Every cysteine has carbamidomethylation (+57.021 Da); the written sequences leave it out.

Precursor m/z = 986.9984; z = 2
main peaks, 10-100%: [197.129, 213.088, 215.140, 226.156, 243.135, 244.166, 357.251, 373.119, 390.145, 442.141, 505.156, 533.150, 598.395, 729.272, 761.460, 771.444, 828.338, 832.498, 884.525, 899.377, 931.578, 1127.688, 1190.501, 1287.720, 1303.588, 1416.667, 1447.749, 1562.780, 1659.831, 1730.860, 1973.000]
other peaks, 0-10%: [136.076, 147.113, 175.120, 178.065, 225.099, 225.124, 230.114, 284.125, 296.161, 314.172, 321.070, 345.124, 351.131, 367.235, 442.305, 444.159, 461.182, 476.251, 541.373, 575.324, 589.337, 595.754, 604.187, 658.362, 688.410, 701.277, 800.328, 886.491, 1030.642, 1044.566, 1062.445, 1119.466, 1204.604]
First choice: EIAPDCCPVVAYGALLPK (confidence 0.99)
Monoisotopic mass: 1971.9798 Da
Mass error: +1.2 ppm
Explained intensity: 68%
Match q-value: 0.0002
Order not fixed by the main ion series: E1-I2, A14-L15
Marked peaks: 136.076: immonium Y, 147.113: y1, 197.129: internal PV, 213.088: internal PD, 215.140: a2, 225.124: b2-H2O, 226.156: y2-H2O, 243.135: b2, 244.166: y2, 284.125: internal APD, 296.161: b3-H2O, 314.172: b3, 321.070: internal CC, 357.251: y3, 367.235: internal PVVA, 373.119: internal PDC, 444.159: internal APDC, 533.150: internal PDCC, 541.373: y5, 598.395: y6, 729.272: internal PDCCPV, 761.460: y7, 832.498: y8, 1030.642: y10, 1127.688: y11, 1287.720: y12, 1447.749: y13, 1562.780: y14, 1659.831: y15, 1730.860: y16, 1973.000: precursor

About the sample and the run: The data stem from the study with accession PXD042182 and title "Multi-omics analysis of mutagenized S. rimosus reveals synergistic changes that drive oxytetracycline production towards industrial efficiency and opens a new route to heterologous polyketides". Taxonomy: Streptomyces rimosus subsp. rimosus. Sample conditions: material: cells. The peptides result from digestion with trypsin. The experiment used Q Exactive HF as its mass spectrometer. The peak lists were processed by MaxQuant, which moves fragments of known charge to their 1+ m/z.